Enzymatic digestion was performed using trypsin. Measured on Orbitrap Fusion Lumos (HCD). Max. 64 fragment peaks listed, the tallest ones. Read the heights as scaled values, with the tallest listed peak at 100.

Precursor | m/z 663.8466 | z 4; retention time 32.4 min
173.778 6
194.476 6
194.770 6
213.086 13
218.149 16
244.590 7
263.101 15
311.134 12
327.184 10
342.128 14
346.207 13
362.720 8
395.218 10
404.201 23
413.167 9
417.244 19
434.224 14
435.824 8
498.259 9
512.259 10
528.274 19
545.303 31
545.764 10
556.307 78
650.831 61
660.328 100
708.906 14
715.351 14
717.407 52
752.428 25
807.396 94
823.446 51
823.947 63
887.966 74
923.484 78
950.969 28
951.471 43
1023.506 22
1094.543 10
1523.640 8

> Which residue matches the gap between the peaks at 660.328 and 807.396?
Observed 147.068, residue mass 147.068, matched to phenylalanine (F).

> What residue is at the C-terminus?
Lysine (K).

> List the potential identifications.
- KVAAGEPVPERVVTPDEAFDQAQAK (0.99)

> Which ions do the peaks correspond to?
- y2, 218.149
- y3, 346.207
- y4, 417.244
- y5, 545.303
- y6, 660.328
- y7, 807.396
- y7^2, 404.201
- y17^2, 950.969
- b6, 556.307
- b7^2, 327.184
- b8, 752.428
- b14^2, 717.407
- b16^2, 823.446
- b17^2, 887.966
- b18^2, 923.484
- y5-NH3, 528.274
- int. PD, 213.086
- int. FD, 263.101
- int. PDE, 342.128
- int. PDEA, 413.167
- b16^2 isotope, 823.947
- y17^2 isotope, 951.471